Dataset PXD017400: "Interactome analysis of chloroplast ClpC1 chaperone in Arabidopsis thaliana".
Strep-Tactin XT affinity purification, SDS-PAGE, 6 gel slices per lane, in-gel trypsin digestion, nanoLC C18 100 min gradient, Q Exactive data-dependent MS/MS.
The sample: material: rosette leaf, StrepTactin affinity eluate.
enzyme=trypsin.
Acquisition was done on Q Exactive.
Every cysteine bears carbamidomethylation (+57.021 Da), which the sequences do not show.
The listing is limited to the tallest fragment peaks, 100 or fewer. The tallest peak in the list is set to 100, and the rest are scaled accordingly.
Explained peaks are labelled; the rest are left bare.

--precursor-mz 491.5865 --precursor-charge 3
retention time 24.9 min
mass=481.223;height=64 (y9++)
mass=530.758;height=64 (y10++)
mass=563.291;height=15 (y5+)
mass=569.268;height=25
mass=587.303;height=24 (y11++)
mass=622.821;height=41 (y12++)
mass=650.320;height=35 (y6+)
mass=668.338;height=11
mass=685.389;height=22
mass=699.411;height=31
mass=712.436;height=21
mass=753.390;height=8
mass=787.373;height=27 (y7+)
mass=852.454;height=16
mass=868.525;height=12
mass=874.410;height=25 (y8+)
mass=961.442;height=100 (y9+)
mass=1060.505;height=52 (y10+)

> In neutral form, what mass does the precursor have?
In daltons, 1471.738, from (m/z − 1.00728) × 3.

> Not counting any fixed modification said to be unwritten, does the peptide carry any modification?
The answer is no.

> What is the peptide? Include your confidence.
- DIALVSSHSAVMDK (very high)

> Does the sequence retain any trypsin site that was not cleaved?
No site was missed.